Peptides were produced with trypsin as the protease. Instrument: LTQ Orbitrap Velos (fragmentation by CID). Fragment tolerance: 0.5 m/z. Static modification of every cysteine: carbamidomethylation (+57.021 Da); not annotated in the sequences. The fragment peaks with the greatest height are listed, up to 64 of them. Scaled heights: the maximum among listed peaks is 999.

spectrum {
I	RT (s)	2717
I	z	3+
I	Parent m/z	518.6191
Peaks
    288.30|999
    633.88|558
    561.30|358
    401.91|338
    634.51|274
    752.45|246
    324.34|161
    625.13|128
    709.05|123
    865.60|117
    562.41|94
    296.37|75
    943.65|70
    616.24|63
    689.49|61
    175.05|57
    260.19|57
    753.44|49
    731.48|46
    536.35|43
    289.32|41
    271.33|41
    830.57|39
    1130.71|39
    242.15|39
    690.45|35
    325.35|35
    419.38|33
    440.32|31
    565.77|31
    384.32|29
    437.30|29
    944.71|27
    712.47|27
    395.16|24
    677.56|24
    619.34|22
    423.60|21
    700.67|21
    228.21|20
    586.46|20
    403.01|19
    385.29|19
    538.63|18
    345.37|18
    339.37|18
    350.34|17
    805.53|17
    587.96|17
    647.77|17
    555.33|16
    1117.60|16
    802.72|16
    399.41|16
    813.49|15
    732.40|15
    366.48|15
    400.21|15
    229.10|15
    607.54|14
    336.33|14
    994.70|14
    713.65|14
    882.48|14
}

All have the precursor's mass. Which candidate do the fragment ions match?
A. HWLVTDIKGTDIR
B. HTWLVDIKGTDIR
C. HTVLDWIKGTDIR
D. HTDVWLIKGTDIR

A fits best.

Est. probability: 99%
Peak identities: 175.05 is y1, 271.33 is y2-NH3, 288.30 is y2, 324.34 is b2, 401.91 is y7^2, 419.38 is b3-H2O, 437.30 is b3, 536.35 is b4, 561.30 is y5, 562.41 is y5 isotope, 619.34 is b5-H2O, 625.13 is b11-H2O^2, 633.88 is b11^2, 689.49 is y6, 709.05 is y12^2, 752.45 is b6, 753.44 is b6 isotope, 865.60 is b7